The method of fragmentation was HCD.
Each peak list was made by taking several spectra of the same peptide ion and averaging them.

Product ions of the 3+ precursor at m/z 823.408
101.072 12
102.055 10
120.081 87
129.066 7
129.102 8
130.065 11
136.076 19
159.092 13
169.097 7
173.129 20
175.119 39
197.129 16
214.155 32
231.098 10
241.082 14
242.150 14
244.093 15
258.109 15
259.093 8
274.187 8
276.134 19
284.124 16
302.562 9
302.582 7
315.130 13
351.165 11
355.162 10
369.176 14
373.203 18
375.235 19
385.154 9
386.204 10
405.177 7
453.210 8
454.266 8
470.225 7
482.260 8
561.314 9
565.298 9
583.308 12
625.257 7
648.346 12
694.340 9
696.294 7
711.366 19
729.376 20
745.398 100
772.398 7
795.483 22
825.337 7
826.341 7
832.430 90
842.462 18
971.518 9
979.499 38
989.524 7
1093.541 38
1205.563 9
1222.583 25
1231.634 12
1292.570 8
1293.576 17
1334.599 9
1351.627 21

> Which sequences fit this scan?
QISGLTELFQEENFSPSWTVR [99%]

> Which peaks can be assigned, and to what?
[(745.398, "y6"), (832.430, "y7"), (120.081, "F immonium"), (175.119, "y1"), (979.499, "y8"), (1093.541, "y9"), (214.155, "a2"), (1222.583, "y10"), (1351.627, "y11"), (729.376, "b7"), (276.134, "int. FQ"), (375.235, "y3"), (711.366, "b7-H2O"), (842.462, "b8"), (373.203, "y6 2+"), (244.093, "int. EN"), (258.109, "int. QE"), (369.176, "b4-NH3"), (242.150, "b2"), (241.082, "int. EE-H2O"), (159.092, "W immonium"), (101.072, "a1"), (583.308, "b6-NH3"), (648.346, "y5"), (102.055, "E immonium"), (231.098, "int. TE"), (386.204, "b4"), (1334.599, "y11-NH3"), (1205.563, "y10-NH3"), (971.518, "b9-H2O"), (561.314, "y4"), (274.187, "y2"), (259.093, "int. EE"), (482.260, "b5-NH3"), (989.524, "b9"), (405.177, "int. FQE")]

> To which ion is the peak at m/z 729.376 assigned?
The peak at m/z 729.376 comes from b7, that is, the first 7 residues (QISGLTE), charge 1+.

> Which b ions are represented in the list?
b2, b4, b7, b8 and b9.

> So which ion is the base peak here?
Ion: y6. m/z: 745.398. Corresponds to the last 6 residues (PSWTVR), charge 1+.

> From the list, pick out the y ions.
y1, y2, y3, y4, y5, y6, y7, y8, y9, y10 and y11.